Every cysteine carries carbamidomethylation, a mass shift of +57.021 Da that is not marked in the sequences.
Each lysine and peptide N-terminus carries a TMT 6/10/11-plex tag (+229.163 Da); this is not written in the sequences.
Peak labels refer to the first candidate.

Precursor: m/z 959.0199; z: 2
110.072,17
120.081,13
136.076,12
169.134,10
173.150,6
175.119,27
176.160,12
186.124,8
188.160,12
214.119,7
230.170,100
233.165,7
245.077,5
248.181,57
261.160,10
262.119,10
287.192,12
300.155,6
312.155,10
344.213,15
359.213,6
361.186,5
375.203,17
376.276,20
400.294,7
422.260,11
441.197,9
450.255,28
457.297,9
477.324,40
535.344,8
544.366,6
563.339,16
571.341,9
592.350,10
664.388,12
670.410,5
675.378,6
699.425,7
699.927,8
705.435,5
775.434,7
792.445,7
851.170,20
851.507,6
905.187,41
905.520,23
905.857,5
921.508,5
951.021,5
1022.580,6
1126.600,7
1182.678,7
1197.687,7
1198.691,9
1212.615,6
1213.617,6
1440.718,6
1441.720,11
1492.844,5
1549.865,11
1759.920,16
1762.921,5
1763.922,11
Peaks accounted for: [(376.276, "y1"), (477.324, "y2"), (592.350, "y3"), (705.435, "y4"), (921.508, "y6"), (287.192, "b1"), (450.255, "b2"), (563.339, "b3"), (664.388, "b4"), (792.445, "b5"), (1212.615, "b9"), (1440.718, "b11"), (422.260, "a2"), (535.344, "a3"), (120.081, "F immonium"), (136.076, "Y immonium"), (230.170, "intact tag"), (1213.617, "b9 iso1"), (1441.720, "b11 iso1")]
Suggested sequence: GYLTQGFSEIDTK
ID confidence: confident
Alternative assignments: none
Precursor mass error: -2.3 ppm; Residues the ladder does not order: G6-F7, S8-E9

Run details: Derived from Synechococcus elongatus PCC 7942 = FACHB-805. The study installs and optimizes an orthogonal degron system for inducible, controlled protein degradation in the cyanobacterium Synechococcus elongatus PCC 7942. Proteome-wide effects were assessed by TMT-labelled quantitative proteomics comparing uninduced cultures with cultures induced for 2 h and 4 h, three replicates each, all multiplexed in one run. Experimental condition: strain: PCC 7942; method: TMT labelling, nanoLC-MS/MS Q Exactive HF-X, HCD DDA; mixed conditions: uninduced, 2 h induced, 4 h induced degron system (3 replicates each). The digesting enzyme was trypsin.